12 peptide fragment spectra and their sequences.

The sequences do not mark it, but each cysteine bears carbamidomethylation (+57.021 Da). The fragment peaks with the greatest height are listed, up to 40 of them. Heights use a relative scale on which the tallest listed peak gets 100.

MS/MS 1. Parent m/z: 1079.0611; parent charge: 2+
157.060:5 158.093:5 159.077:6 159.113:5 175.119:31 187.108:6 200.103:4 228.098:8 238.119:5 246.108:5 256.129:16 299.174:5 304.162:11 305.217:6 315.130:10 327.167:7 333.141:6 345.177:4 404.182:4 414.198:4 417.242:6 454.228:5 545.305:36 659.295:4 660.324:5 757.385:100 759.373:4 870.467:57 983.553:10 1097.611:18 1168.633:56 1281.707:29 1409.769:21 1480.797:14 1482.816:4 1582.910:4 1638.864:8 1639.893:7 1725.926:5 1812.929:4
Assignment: VSSASSGTAQLANILPDQIER
Estimated confidence: high
Next best: -
Formula: C90H153N27O34
Calculated monoisotopic mass: 2156.1073 Da
Matched intensity: 91%
Cleavages seen: 17 of 20
Observed mass: 2156.108 Da
Residues the ladder does not order: V1-S2, S3-A4, G7-T8
Labelled peaks: 158.09 y1-NH3 | 159.08 SA internal | 159.11 a2 | 175.12 y1 | 187.11 b2 | 200.10 AQ internal | 228.10 SSA-H2O internal | 246.11 SSA internal | 256.13 b3-H2O | 299.17 LAN internal | 304.16 y2 | 327.17 b4-H2O | 333.14 SSAS internal | 345.18 b4 | 414.20 b5-H2O | 417.24 y3 | 454.23 LPDQ internal | 545.31 y4 | 659.30 b8-H2O | 660.32 y5 | 757.39 y6 | 870.47 y7 | 983.55 y8 | 1097.61 y9 | 1168.63 y10 | 1281.71 y11 | 1409.77 y12 | 1480.80 y13 | 1638.86 y15 | 1725.93 y16 | 1812.93 y17

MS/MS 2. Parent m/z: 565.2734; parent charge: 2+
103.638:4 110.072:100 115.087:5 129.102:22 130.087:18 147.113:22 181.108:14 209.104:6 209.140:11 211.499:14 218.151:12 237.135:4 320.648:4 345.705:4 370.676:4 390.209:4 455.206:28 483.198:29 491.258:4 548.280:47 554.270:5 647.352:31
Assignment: [Gln->pyro-Glu]-QYAHVGTGTRG
Estimated confidence: fairly high
Next best: -
Formula: C48H72N16O16
Calculated monoisotopic mass: 1128.5312 Da
Matched intensity: 72%
Cleavages seen: 4 of 10
Source protein: Cell division protein ZapA (H16_A2974, Q0K7H1)
Observed mass: 1128.532 Da
Residues the ladder does not order: Q1-H4, G8-G11
Labelled peaks: 110.07 imm H | 181.11 AH-CO internal | 209.10 AH internal | 209.14 HV-CO internal | 237.14 HV internal | 370.68 b7^2+ | 390.21 y4 | 455.21 a4 | 483.20 b4 | 491.26 y5 | 548.28 y6 | 647.35 y7

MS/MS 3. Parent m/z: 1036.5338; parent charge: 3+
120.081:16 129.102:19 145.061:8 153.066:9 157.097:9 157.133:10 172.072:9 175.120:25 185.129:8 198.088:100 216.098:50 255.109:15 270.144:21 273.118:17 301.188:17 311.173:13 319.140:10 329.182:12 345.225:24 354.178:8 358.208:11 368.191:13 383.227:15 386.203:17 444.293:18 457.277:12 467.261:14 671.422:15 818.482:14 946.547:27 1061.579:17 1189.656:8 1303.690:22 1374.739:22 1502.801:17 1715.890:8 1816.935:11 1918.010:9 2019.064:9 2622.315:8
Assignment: GSALGVNGFNTATTTNVQANKDQFGAVVGLR
Estimated confidence: high
Next best: -
Formula: C133H215N41O45
Calculated monoisotopic mass: 3106.5796 Da
Matched intensity: 85%
Cleavages seen: 19 of 30
Source protein: Porin (H16_A3402, Q0K6A1)
Observed mass: 3106.580 Da
Residues the ladder does not order: G1-S2, V6-A12, N16-V17, G25-V27, G29-L30
Labelled peaks: 120.08 imm F | 129.10 GV-CO internal | 145.06 b2 | 157.10 GV internal | 157.13 AL-CO internal | 172.07 NG internal | 175.12 y1 | 185.13 AL internal | 198.09 b3-H2O | 216.10 b3 | 301.19 a4 | 311.17 b4-H2O | 319.14 NGF internal | 329.18 b4 | 345.23 y3 | 358.21 a5 | 368.19 b5-H2O | 386.20 b5 | 444.29 y4 | 467.26 b6-H2O | 671.42 y7 | 818.48 y8 | 946.55 y9 | 1061.58 y10 | 1189.66 y11 | 1303.69 y12 | 1374.74 y13 | 1502.80 y14 | 1715.89 y16 | 1816.94 y17 | 1918.01 y18 | 2019.06 y19

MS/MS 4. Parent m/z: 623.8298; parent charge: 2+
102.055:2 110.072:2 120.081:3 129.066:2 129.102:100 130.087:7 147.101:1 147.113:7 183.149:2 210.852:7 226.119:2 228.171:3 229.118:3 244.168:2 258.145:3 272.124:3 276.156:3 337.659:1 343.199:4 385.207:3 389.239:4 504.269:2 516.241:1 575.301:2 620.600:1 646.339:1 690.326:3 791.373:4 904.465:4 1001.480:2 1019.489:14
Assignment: VKDLTDADLEK
Estimated confidence: high
Next best: -
Formula: C53H91N13O21
Calculated monoisotopic mass: 1245.6452 Da
Matched intensity: 82%
Cleavages seen: 9 of 10
Source protein: Small ribosomal subunit protein uS13 (rpsM, Q0K642)
Observed mass: 1245.645 Da
Residues the ladder does not order: V1-K2
Labelled peaks: 102.06 imm E | 129.10 y1-H2O | 130.09 y1-NH3 | 147.11 y1 | 228.17 b2 | 258.15 y2-H2O | 276.16 y2 | 343.20 b3 | 389.24 y3 | 504.27 y4 | 575.30 y5 | 690.33 y6 | 791.37 y7 | 904.47 y8 | 1001.48 y9-H2O | 1019.49 y9

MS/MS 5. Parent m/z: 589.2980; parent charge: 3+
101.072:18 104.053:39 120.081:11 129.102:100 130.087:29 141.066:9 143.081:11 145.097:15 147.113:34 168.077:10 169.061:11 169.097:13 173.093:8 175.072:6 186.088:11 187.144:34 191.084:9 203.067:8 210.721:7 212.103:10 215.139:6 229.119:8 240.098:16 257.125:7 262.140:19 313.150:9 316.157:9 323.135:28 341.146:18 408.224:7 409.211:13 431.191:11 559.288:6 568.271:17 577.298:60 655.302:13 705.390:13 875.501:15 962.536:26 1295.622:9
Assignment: QGATLDSMSGLKPAFDK
Estimated confidence: high
Next best: -
Formula: C76H124N20O26S
Calculated monoisotopic mass: 1764.8716 Da
Matched intensity: 86%
Cleavages seen: 10 of 16
Source protein: Acetyl-CoA acetyltransferase (phaA, P14611)
Observed mass: 1764.872 Da
Residues the ladder does not order: Q1-G2, T4-L5, D6-M8, G10-L11, P13-A14
Labelled peaks: 101.07 a1 | 104.05 imm M | 120.08 imm F | 129.10 y1-H2O | 130.09 y1-NH3 | 145.10 AT-CO internal | 147.11 y1 | 168.08 b2-H2O | 169.06 b2-NH3 | 169.10 PA internal | 173.09 AT internal | 175.07 DS-CO internal | 186.09 b2 | 187.14 TL-CO internal | 203.07 DS internal | 215.14 TL internal | 229.12 LD internal | 240.10 b3-NH3 | 257.13 b3 | 262.14 y2 | 341.15 b4-NH3 | 409.21 y3 | 431.19 PAFD internal | 559.29 y5-H2O | 568.27 b6-H2O | 577.30 y5 | 655.30 b7-H2O | 705.39 y6 | 875.50 y8 | 962.54 y9 | 1295.62 y12

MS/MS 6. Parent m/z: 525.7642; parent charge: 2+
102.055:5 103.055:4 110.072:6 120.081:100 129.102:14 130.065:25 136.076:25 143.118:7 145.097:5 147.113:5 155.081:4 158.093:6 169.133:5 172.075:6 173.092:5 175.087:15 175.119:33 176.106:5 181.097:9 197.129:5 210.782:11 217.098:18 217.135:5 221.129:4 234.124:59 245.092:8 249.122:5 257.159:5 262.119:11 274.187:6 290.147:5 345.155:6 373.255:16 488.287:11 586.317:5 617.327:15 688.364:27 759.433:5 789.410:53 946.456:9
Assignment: NFTAEDVVR
Estimated confidence: high
Next best: -
Formula: C45H71N13O16
Calculated monoisotopic mass: 1049.5142 Da
Matched intensity: 67%
Cleavages seen: 7 of 8
Source protein: Isocitrate lyase (iclB, Q0K9J7)
Observed mass: 1049.514 Da
Residues the ladder does not order: N1-F2
Labelled peaks: 102.06 imm E | 120.08 imm F | 145.10 TA-CO internal | 155.08 TA-H2O internal | 158.09 y1-NH3 | 173.09 TA internal | 175.12 y1 | 221.13 FT-CO internal | 234.12 a2 | 245.09 b2-NH3 | 249.12 FT internal | 257.16 y2-NH3 | 262.12 b2 | 274.19 y2 | 345.16 b3-H2O | 373.26 y3 | 488.29 y4 | 617.33 y5 | 688.36 y6 | 789.41 y7

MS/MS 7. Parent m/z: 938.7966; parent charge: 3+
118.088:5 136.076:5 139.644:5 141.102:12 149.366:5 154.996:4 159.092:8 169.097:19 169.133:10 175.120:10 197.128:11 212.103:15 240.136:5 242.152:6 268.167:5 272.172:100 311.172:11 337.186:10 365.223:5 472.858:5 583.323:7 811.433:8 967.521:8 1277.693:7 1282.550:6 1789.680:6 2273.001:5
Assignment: AGIAAENYPFCTIEPNVGVVEVPDPR
Estimated confidence: fairly high
Next best: -
Formula: C125H192N32O40S
Calculated monoisotopic mass: 2813.3694 Da
Matched intensity: 65%
Cleavages seen: 7 of 25
Source protein: Ribosome-binding ATPase YchF (ychF, Q0K6G9)
Observed mass: 2813.368 Da
Residues the ladder does not order: A1-I3, A4-E14, P15-V17, G18-V19, V20-E21, V22-D24
Labelled peaks: 136.08 imm Y | 169.13 VP-CO internal | 175.12 y1 | 197.13 VP internal | 212.10 PN internal | 242.15 b3 | 272.17 y2 | 311.17 PNV internal | 583.32 y5 | 811.43 y7 | 967.52 y9 | 1277.69 y12

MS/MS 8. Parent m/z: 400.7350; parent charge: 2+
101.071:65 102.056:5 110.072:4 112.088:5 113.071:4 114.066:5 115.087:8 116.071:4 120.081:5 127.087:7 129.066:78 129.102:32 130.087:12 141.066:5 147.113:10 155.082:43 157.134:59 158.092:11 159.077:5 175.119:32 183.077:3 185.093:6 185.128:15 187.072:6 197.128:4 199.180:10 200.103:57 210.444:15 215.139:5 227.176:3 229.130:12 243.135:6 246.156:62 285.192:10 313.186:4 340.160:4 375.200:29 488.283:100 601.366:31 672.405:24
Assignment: GAAIIEAR
Estimated confidence: high
Next best: -
Formula: C34H61N11O11
Calculated monoisotopic mass: 799.4552 Da
Matched intensity: 77%
Cleavages seen: 6 of 7
Source protein: Malate dehydrogenase (mdh, Q0K8F5)
Observed mass: 799.455 Da
Residues the ladder does not order: G1-A2
Labelled peaks: 101.07 a2 | 102.06 imm E | 112.09 imm R-NH3 | 129.07 b2 | 157.13 AI-CO internal | 158.09 y1-NH3 | 175.12 y1 | 185.13 AI internal | 199.18 II-CO internal | 200.10 b3 | 215.14 IE-CO internal | 227.18 II internal | 229.13 y2-NH3 | 243.14 IE internal | 246.16 y2 | 285.19 a4 | 313.19 b4 | 375.20 y3 | 488.28 y4 | 601.37 y5 | 672.41 y6

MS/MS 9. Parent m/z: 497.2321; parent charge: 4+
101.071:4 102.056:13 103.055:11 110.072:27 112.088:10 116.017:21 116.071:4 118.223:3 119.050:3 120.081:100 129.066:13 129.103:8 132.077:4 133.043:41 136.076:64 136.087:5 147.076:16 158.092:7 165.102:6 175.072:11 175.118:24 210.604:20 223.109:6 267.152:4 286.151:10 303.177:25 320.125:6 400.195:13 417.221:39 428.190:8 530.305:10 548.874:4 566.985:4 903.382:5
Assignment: SSYYQHHVFFCLNQR
Estimated confidence: fairly high
Next best: -
Formula: C90H124N26O24S
Calculated monoisotopic mass: 1984.9003 Da
Matched intensity: 75%
Cleavages seen: 6 of 14
Source protein: Ferredoxin (H16_A0300, Q0KEX0)
Observed mass: 1984.899 Da
Residues the ladder does not order: Y3-H7, V8-C11
Labelled peaks: 101.07 imm Q | 110.07 imm H | 112.09 imm R-NH3 | 120.08 imm F | 133.04 imm C(cam) | 136.08 imm Y | 147.08 a2 | 158.09 y1-NH3 | 175.07 b2 | 175.12 y1 | 286.15 y2-NH3 | 303.18 y2 | 320.13 b3-H2O | 400.20 y3-NH3 | 417.22 y3 | 530.31 y4 | 903.38 b7

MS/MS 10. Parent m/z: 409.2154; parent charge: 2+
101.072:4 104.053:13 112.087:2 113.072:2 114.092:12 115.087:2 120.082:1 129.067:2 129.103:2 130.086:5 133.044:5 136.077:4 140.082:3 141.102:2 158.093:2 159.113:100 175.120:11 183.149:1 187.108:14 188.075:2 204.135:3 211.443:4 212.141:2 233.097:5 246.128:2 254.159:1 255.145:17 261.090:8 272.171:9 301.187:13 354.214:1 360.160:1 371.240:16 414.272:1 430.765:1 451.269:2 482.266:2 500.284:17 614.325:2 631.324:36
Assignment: SVMEVPR
Estimated confidence: high
Next best: -
Formula: C34H60N10O11S
Calculated monoisotopic mass: 816.4164 Da
Matched intensity: 77%
Cleavages seen: 5 of 6
Source protein: Large ribosomal subunit protein uL5 (rplE, Q0K631)
Observed mass: 816.416 Da
Residues the ladder does not order: S1-V2
Labelled peaks: 104.05 imm M | 112.09 imm R-NH3 | 158.09 y1-NH3 | 159.11 a2 | 175.12 y1 | 187.11 b2 | 233.10 ME-CO internal | 254.16 y2-H2O | 255.15 y2-NH3 | 261.09 ME internal | 272.17 y2 | 354.21 y3-NH3 | 360.16 VME internal | 371.24 y3 | 482.27 y4-H2O | 500.28 y4 | 631.32 y5

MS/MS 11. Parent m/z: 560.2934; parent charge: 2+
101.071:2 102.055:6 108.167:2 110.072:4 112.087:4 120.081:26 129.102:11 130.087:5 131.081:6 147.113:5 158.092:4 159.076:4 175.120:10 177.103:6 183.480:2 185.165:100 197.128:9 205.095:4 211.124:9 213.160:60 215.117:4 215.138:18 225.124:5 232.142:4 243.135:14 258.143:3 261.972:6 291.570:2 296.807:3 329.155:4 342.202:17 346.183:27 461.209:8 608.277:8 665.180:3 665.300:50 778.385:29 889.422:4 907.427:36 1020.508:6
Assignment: VLEIGFDNGR
Estimated confidence: high
Next best: -
Formula: C49H78N14O16
Calculated monoisotopic mass: 1118.5720 Da
Matched intensity: 85%
Cleavages seen: 9 of 9
Source protein: DUF971 domain-containing protein (H16_A0444, Q0KEH7)
Observed mass: 1118.572 Da
Residues the ladder does not order: none
Labelled peaks: 102.06 imm E | 112.09 imm R-NH3 | 120.08 imm F | 158.09 y1-NH3 | 175.12 y1 | 177.10 GF-CO internal | 185.17 a2 | 205.10 GF internal | 213.16 b2 | 215.14 LE-CO internal | 225.12 LE-H2O internal | 232.14 y2 | 243.14 LE internal | 329.16 y3-NH3 | 342.20 b3 | 346.18 y3 | 461.21 y4 | 608.28 y5 | 665.30 y6 | 778.39 y7 | 889.42 y8-H2O | 907.43 y8 | 1020.51 y9

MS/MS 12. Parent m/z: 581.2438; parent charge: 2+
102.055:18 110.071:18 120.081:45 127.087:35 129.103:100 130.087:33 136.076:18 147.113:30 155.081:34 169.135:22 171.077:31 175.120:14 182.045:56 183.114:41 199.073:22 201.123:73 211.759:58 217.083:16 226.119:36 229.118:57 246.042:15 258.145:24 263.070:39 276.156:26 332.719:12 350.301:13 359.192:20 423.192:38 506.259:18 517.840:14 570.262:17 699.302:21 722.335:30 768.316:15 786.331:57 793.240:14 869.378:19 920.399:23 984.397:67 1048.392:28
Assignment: IDM[Oxidation]SEFM[Oxidation]EK
Estimated confidence: high
Next best: -
Formula: C48H76N10O19S2
Calculated monoisotopic mass: 1160.4730 Da
Matched intensity: 58%
Cleavages seen: 8 of 8
Source protein: Chaperone protein ClpB (clpB1, Q0K9H5)
Observed mass: 1160.473 Da
Residues the ladder does not order: none
Labelled peaks: 102.06 imm E | 120.08 imm F | 129.10 y1-H2O | 130.09 y1-NH3 | 147.11 y1 | 201.12 a2 | 229.12 b2 | 258.15 y2-H2O | 276.16 y2 | 359.19 y3-CH4SO | 423.19 y3 | 506.26 y4-CH4SO | 570.26 y4 | 699.30 y5 | 722.34 y6-CH4SO | 768.32 y6-H2O | 786.33 y6 | 869.38 y7-CH4SO | 984.40 y8-CH4SO | 1048.39 y8

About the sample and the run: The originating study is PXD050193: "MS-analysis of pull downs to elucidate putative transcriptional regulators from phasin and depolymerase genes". The analysed material came from Cupriavidus necator H16. Promoter pull-down assays with crude protein extracts of a Ralstonia eutropha (Cupriavidus necator) H16-derived PHA copolymer-producing strain were used to find putative transcriptional regulators of the phasin gene phaP1 and the depolymerase genes phaZ3 and phaZ5. Extracts came from the growth phase (24 h, basal PHA) and the PHA-accumulation phase (72 h) on canola oil. The protein sample was treated with trypsin for digestion. The instrument used was Q Exactive HF. Processing: isotope clusters collapsed and converted to charge 1; other peaks left as measured.